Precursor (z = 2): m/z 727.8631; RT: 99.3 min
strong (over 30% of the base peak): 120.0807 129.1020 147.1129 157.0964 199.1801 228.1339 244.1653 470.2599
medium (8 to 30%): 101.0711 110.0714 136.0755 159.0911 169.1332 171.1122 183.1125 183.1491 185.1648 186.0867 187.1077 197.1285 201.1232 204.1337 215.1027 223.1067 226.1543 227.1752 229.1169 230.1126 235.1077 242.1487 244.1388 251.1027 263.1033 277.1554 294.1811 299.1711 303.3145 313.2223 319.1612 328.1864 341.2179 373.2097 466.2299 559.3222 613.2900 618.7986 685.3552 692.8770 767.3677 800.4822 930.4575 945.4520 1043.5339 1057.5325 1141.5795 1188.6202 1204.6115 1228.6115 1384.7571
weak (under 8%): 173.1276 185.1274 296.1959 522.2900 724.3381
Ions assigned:
147.1129 y1 +K
559.3222 y5
1057.5325 y9
1204.6115 y10 +F
251.1027 b2 +SY
129.1020 y1-H2O
201.1232 y2-NH3
223.1067 a2
110.0714 immonium H
120.0807 immonium F
136.0755 immonium Y
Ranking:
1. SYFFDVHPPFAK: probable, 90%
Mods: none
Formula: C73H95N15O17
Calculated monoisotopic mass: 1453.7030 Da
Error: +5.9 ppm
Matched intensity: 21%
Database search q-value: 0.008
Precursor neutral mass: 1453.712 Da

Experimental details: The digestion used trypsin. Fragmentation mode: HCD.